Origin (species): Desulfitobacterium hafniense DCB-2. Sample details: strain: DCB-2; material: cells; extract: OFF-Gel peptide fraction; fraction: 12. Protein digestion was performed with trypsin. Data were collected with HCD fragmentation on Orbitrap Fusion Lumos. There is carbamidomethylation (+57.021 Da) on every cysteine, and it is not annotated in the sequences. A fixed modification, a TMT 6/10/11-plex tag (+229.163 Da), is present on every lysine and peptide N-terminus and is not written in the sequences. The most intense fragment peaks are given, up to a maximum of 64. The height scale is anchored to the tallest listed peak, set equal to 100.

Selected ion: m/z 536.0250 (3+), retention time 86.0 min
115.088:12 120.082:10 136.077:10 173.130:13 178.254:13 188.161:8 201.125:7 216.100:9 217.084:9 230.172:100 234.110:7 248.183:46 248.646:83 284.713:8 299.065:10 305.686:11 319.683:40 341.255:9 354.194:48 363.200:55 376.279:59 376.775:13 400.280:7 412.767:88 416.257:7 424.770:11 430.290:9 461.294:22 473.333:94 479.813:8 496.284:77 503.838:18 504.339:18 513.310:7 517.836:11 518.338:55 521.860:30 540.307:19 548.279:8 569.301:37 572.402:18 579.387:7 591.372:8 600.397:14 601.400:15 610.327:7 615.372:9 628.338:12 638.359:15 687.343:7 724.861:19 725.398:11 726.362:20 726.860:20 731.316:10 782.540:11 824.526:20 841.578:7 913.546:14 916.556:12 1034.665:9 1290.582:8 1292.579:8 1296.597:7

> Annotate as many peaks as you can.
intact tag at 230.172; y1 at 376.279; b5^2 at 412.767; b6^2 at 461.294; y2 at 473.333; b7^2 at 517.836; y3 at 572.402; b3-NH3 at 579.387; y5 at 782.540; b5 at 824.526; b7 at 1034.665

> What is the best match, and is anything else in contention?
RPIIDPLVPK [99%]

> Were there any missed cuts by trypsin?
Missed cleavages: none.

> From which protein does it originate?
Molydopterin dinucleotide-binding region (Dhaf_4785, B8FZ28), residues 708 to 717.

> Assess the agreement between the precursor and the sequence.
m/z (calc) = 536.0201; error = +9.2 ppm.

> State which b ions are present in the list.
b5, b6 and b7.